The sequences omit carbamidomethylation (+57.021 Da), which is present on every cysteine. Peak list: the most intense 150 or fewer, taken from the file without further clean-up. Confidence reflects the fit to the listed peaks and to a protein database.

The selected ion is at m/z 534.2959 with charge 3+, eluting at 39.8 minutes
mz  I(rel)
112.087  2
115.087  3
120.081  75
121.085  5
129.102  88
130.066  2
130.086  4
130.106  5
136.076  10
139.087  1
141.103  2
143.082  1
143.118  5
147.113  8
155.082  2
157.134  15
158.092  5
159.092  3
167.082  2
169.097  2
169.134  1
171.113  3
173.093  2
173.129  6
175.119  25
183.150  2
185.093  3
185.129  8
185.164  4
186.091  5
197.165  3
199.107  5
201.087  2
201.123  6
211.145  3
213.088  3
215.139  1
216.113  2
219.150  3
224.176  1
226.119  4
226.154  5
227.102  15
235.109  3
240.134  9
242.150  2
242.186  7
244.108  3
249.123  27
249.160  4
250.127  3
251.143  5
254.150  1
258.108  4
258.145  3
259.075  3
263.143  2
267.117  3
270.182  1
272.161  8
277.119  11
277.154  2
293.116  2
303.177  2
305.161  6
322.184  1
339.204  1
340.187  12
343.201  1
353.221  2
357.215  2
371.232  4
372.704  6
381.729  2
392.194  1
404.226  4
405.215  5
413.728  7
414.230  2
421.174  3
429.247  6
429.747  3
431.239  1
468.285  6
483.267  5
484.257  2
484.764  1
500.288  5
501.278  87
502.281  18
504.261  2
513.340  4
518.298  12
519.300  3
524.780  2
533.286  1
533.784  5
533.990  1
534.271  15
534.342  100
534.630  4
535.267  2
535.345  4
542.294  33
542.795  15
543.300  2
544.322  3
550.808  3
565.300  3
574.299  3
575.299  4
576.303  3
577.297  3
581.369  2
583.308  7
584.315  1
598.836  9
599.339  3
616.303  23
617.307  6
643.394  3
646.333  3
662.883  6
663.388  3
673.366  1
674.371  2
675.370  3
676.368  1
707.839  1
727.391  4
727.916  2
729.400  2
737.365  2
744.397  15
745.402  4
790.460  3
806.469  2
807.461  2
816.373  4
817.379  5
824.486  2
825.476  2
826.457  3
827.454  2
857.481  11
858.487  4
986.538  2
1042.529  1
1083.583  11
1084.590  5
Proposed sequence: FEKLPELKDPTQR, confident, 99%
Mods: none
Calculated mass: 1599.8621 Da
Precursor error: +2.4 ppm
Explained intensity: 53%
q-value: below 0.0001
Protein match: Cytochrome c family protein (MXAN_6082, Q1CZF6)
Protein's organism: Myxococcus xanthus
Precursor neutral mass: 1599.866 Da
Interpreted peaks:
y4: 501.278
imm F: 120.081
y9++: 542.294
a2: 249.123
y1: 175.119
y5: 616.303
y4 13C: 502.281
y9++ 13C: 542.795
PE internal: 227.102
b6: 744.397
LPE internal: 340.187
b4: 518.298
b2: 277.119
b7: 857.481
y9: 1083.583
EK-H2O internal: 240.134
y10++: 598.836
PELKD internal: 583.308
KL internal: 242.186
b7++: 429.247
y5 13C: 617.307
y11++: 662.883
b6++: 372.704
EKLP internal: 468.285
y9 13C: 1084.590
b4-H2O: 500.288
PT internal: 199.107
y4++: 251.143
y1-NH3: 158.092
y4-H2O: 483.267
imm F 13C: 121.085
b3: 405.215
y3: 404.226
b7 13C: 858.487
b6 13C: 745.402
EKL internal: 371.232
EK internal: 258.145
y11++ 13C: 663.388
PT-CO internal: 171.113
b4 13C: 519.300
y10++ 13C: 599.339
LP internal: 211.145
DP-CO internal: 185.093
b7++ 13C: 429.747
b9++: 550.808
a2 13C: 250.127
DP internal: 213.088
y2: 303.177
LKD internal: 357.215
y9++ 13C2: 543.300
y8: 986.538
EKL-H2O internal: 353.221
y4-NH3: 484.257
imm R-NH3: 112.087
LP-CO internal: 183.150
PELKD internal 13C: 584.315

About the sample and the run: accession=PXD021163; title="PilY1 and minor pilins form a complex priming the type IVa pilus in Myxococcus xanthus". Material from Myxococcus xanthus DK 1622 was analysed. The study asks how PilY1 and four minor pilins contribute to type IVa pilus extension in Myxococcus xanthus. Label-free proteomics was used on whole-cell extracts of cells grown on CTT agar and on pull-downs of tagged PilY1.3 or PilW3 against tagged GFP controls, to find interaction partners within the pilus machine. The sample: strain: DK1622 derivative. The protein sample was treated with trypsin for digestion. These spectra were measured on Q Exactive.